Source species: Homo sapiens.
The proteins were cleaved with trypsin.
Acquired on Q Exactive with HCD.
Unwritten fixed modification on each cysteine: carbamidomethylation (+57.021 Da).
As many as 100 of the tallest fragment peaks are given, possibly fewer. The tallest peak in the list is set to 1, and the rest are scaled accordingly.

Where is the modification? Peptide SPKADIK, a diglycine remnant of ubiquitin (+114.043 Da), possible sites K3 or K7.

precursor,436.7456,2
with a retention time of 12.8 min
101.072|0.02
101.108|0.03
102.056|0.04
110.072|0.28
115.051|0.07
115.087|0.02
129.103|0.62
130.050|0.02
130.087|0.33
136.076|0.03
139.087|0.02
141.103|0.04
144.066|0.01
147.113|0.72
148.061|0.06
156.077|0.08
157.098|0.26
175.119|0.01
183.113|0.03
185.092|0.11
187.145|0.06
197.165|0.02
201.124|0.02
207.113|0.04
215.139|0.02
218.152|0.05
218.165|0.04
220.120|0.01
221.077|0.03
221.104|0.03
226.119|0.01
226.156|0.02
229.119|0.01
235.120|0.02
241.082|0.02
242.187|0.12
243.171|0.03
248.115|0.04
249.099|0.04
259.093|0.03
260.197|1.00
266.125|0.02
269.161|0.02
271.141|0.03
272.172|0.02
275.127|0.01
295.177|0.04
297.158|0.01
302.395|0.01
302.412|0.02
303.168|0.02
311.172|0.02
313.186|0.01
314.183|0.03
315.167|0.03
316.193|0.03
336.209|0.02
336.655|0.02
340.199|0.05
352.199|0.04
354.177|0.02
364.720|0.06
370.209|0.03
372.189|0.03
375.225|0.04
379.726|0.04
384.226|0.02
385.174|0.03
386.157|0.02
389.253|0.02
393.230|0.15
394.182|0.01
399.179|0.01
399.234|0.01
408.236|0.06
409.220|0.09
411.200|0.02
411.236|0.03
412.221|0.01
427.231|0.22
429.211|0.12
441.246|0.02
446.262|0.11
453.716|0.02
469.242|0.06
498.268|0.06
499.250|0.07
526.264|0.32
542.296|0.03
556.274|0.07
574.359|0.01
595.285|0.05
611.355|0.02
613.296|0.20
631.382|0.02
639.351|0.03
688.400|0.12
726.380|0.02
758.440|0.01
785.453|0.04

The modification must be on K3, not on K7, to fit y(1) at 147.113, y(2) at 260.197 and b(3) at 427.231. With the modification at K3, the peptide reads SPK[+114.0429]ADIK.

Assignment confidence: 99%
Fragment ions: y(1) = 147.113, y(2) = 260.197, y(3) = 375.225, y(4) = 446.262, y(5) = 688.400, y(6) = 785.453, y(6)^2 = 393.230, b(2) = 185.092, b(3) = 427.231, b(4) = 498.268, b(5) = 613.296, b(6) = 726.380, y(1)-18 = 129.103, y(1)-17 = 130.087, y(2)-18 = 242.187, y(2)-17 = 243.171, y(6)-18^2 = 384.226, b(3)-18 = 409.220, b(5)-18 = 595.285, a(2) = 157.098, a(3) = 399.234, int. DI-28 = 201.124, int. DI = 229.119, int. K[+114.0429]A = 314.183, int. PK[+114.0429] = 340.199, int. PK[+114.0429]A = 411.236, int. K[+114.0429]AD = 429.211, int. PK[+114.0429]AD = 526.264, int. K[+114.0429]ADI = 542.296, int. PK[+114.0429]ADI = 639.351, immonium K = 101.108